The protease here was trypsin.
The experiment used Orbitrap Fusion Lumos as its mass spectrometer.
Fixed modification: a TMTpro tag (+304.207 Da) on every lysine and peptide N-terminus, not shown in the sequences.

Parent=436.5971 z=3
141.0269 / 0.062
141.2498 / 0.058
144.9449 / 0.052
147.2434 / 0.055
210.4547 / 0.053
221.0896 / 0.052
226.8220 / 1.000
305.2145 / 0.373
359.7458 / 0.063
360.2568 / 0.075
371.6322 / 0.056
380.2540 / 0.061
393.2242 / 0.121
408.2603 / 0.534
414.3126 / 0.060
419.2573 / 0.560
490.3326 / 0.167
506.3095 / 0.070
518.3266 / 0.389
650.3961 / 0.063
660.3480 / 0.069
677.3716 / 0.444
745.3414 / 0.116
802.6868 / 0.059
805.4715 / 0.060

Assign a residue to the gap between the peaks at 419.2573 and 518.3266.
gap=99.0693; residue=valine (V); residue mass=99.0684

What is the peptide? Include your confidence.
NVIGNIFAR
Confidence: 99%

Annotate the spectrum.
{"whole tag": 305.2145, "y3": 393.2242, "b1": 419.2573, "a2": 490.3326, "y4": 506.3095, "b2": 518.3266, "y6-NH3": 660.3480, "y6": 677.3716}

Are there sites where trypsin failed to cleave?
Zero.